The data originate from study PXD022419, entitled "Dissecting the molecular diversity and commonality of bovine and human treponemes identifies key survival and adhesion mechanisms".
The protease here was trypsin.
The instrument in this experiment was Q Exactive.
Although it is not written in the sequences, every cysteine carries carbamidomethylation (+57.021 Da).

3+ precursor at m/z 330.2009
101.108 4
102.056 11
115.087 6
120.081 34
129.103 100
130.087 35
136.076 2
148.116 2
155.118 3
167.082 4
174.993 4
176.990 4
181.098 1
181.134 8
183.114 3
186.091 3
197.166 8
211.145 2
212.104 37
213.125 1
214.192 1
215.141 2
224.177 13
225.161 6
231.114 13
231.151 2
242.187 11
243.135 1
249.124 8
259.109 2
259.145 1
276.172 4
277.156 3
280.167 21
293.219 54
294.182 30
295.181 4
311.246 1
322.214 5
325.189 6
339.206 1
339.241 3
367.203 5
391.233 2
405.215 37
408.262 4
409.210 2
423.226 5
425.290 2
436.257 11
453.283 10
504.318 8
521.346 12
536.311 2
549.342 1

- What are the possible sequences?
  {"KLPNIEFK": "confident, 99%"}

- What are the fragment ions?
  101.108  a1
102.056  imm(E)
120.081  imm(F)
129.103  y1-H2O
130.087  y1-NH3
214.192  a2
224.177  b2-H2O
225.161  b2-NH3
242.187  b2
276.172  y2-H2O
277.156  y2-NH3
294.182  y2
311.246  a3
322.214  b3-NH3
325.189  internal-LPN
339.206  b6-H2O²⁺
339.241  b3
405.215  y3-H2O
423.226  y3
425.290  a4
436.257  b4-NH3
453.283  b4
536.311  y4
549.342  b5-NH3

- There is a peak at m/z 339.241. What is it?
  That's b3 at m/z 339.241, in other words the first 3 residues (KLP), charge 1+.